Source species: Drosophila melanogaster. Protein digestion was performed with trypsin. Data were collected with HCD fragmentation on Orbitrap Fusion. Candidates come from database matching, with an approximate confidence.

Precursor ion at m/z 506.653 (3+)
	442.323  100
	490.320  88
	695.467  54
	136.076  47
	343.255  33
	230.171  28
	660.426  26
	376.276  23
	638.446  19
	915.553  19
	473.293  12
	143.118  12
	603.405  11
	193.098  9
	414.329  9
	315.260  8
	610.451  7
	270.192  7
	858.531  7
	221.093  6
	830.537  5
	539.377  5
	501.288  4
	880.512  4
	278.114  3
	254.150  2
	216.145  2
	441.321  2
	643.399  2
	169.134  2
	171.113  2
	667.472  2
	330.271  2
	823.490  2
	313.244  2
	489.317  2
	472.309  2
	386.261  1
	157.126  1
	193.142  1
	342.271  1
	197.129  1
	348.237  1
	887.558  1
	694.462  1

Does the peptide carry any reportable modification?
Yes, the peptide has a TMT 6/10/11-plex tag on the N-terminus and a TMT 6/10/11-plex tag on K10.

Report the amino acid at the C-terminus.
Lysine (K).

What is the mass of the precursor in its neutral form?
With 1.00728 as the proton mass, (m/z − 1.00728) × 3 = 1516.937 Da.

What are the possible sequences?
(+229.16)-LVPVGYGINK(+229.16) (very strong)

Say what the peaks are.
376.28 = y1; 490.32 = y2; 603.41 = y3; 660.43 = y4; 823.49 = y5; 880.51 = y6; 343.26 = b1; 442.32 = b2; 539.38 = b3; 638.45 = b4; 695.47 = b5; 858.53 = b6; 915.55 = b7; 472.31 = y2-H2O; 473.29 = y2-NH3; 643.40 = y4-NH3; 315.26 = a1; 414.33 = a2; 610.45 = a4; 667.47 = a5; 830.54 = a6; 887.56 = a7; 143.12 = int GI-CO; 169.13 = int VP-CO; 171.11 = int GI; 193.10 = int GY-CO; 197.13 = int VP; 221.09 = int GY; 254.15 = int PVG; 278.11 = int GYG; 136.08 = Y immonium; 230.17 = tag ion